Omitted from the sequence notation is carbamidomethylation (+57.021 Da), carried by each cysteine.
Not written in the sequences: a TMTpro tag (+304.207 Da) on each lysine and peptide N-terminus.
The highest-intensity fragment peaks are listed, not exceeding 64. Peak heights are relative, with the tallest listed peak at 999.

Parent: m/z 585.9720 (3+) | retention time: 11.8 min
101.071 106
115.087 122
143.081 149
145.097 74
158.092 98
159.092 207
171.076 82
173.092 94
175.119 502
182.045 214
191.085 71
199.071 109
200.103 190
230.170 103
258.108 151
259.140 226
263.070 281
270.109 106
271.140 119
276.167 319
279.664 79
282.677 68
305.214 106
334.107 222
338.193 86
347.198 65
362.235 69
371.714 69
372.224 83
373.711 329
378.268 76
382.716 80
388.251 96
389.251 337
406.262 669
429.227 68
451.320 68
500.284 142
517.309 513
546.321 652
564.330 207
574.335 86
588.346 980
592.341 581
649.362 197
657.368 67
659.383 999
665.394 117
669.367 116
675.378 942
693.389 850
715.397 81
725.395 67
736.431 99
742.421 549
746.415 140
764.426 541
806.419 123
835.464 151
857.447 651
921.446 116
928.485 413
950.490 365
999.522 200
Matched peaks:
175.119	y1
276.167	y2
389.251	y3
517.309	y4
588.346	y5
659.383	y6
806.419	y7
921.446	y8
406.262	b1
592.341	b2
693.389	b3
764.426	b4
835.464	b5
950.490	b6
158.092	y1-NH3
259.140	y2-NH3
372.224	y3-NH3
500.284	y4-NH3
742.421	y7-CH4SO
857.447	y8-CH4SO
928.485	y9-CH4SO
999.522	y10-CH4SO
574.335	b2-H2O
675.378	b3-H2O
746.415	b4-H2O
378.268	a1
665.394	a3
736.431	a4
115.087	int(AA-CO)
143.081	int(AA)
145.097	int(TA-CO)
173.092	int(TA)
200.103	int(AQ)
258.108	int(AAD)
263.070	int(DM[Oxidation])
271.140	int(AAQ)
334.107	int(ADM[Oxidation])
101.071	Imm-Q
159.092	Imm-W
305.214	whole tag
Best match: TWTAADM[Oxidation]AAQITR
ID confidence: secure
Modified residues: oxidation on M7
Chemical formula: C69[13C]7H123N19[15N]2O24S
Calculated mass: 1754.8946 Da
Precursor mass error: -0.2 ppm
Matched intensity: 80%
Cleavages seen: 12 of 12
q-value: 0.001
Measured neutral mass: 1754.894 Da
Stretches of unproven order: none

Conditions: Sample from Mus musculus. The study profiles the proteome and phosphoproteome of murine hematopoietic progenitor cells carrying different Csnk1a1 genotypes: wild type, heterozygous floxed, Cre-excised haploinsufficient (modelling del(5q) MDS) and the E98V point mutant. All genotypes were multiplexed with TMTpro 16-plex labelling, and the pooled peptides were high-pH fractionated, with phosphopeptides enriched for the phosphoproteome. Conditions of this sample: material: hematopoietic progenitor cells; extract: total proteome; mixed genotypes: Csnk1a1 wild type, heterozygous floxed, haploinsufficient, E98V mutant; fraction: 28. Digestion: trypsin. Instrument: Orbitrap Exploris 480; fragmentation: HCD.